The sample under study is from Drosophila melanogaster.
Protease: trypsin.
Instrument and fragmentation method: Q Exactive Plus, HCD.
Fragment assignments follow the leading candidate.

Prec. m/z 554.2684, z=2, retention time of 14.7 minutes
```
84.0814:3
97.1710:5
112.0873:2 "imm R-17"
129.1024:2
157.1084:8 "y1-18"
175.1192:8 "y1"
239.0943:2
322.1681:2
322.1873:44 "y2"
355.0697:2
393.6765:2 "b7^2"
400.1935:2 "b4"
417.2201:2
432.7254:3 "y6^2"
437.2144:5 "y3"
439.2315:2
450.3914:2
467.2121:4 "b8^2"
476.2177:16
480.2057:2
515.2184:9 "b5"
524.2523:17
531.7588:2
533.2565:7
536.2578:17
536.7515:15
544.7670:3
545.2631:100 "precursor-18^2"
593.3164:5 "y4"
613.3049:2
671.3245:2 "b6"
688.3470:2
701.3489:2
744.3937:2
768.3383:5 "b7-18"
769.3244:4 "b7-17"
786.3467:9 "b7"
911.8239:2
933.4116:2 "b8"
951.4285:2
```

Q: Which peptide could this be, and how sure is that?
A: GGERDRDFR - almost certain

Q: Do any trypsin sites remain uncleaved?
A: 2 (after R4 and R6).

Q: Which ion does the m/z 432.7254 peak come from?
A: m/z 432.7254 is labelled y6^2, which refers to the last 6 residues (RDRDFR), charge 2+.

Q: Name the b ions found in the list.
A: b4, b5, b6, b7 and b8.

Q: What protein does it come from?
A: Eukaryotic translation initiation factor 3 subunit A (eIF3a, Q9VN25), residues 998 to 1006.